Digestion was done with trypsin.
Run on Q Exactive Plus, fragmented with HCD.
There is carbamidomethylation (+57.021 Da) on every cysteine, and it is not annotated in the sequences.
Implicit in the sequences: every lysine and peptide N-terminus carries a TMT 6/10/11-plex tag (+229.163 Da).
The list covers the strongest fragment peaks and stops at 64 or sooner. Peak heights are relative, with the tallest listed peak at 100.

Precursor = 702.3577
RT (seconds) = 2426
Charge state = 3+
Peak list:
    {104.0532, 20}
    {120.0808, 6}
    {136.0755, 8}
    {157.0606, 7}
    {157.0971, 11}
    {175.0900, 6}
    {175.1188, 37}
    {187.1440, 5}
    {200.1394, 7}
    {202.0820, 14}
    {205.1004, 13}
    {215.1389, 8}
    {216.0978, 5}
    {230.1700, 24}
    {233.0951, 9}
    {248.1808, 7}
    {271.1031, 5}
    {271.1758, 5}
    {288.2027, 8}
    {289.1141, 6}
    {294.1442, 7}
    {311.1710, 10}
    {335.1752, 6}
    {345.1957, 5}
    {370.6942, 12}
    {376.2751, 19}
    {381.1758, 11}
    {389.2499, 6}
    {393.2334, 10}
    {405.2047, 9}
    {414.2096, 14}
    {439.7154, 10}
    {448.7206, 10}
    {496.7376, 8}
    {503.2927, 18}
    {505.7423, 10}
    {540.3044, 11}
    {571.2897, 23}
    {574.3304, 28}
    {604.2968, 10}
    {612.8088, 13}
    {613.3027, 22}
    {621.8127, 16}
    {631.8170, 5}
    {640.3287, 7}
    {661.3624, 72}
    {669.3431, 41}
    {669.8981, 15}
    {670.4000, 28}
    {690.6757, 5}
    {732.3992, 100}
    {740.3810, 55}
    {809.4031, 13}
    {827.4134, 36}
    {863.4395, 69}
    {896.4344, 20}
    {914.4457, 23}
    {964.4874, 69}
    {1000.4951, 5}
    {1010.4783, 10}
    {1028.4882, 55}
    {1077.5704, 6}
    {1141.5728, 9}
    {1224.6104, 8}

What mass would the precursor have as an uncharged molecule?
Subtract 1.00728 from the m/z and multiply the result by 3: 2104.051 Da.

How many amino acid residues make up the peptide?
The peptide has 17 residues.

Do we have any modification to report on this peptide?
No.

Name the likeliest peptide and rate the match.
1. YFEASSNLTMASANTLR	99%

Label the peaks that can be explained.
y7 at 732.3992; y6 at 661.3624; y8 at 863.4395; y9 at 964.4874; b4 at 740.3810; b7 at 1028.4882; b3 at 669.3431; y1 at 175.1188; b5 at 827.4134; y5 at 574.3304; tag ion at 230.1700; b6 at 914.4457; b6-H2O at 896.4344; immonium M at 104.0532; y4 at 503.2927; internal SN at 202.0820; b5-H2O at 809.4031; internal TM-CO at 205.1004; b2 at 540.3044; b1 at 393.2334; b7-H2O at 1010.4783; b8 at 1141.5728; internal TM at 233.0951; b9-H2O at 1224.6104; y2 at 288.2027; internal LT at 215.1389; immonium Y at 136.0755; y3 at 389.2499; internal SSN at 289.1141; immonium F at 120.0808; y10 at 1077.5704; internal NT at 216.0978; a7 at 1000.4951; internal SSN-H2O at 271.1031; y2-NH3 at 271.1758; internal LT-CO at 187.1440

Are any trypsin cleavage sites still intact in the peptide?
None were missed.

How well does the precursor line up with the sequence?
Theoretical m/z = 702.3560, thus error = +2.4 ppm.

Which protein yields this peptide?
Uncharacterized protein (DQK91_02230, A0A6P1ZN31), residues 81 to 97.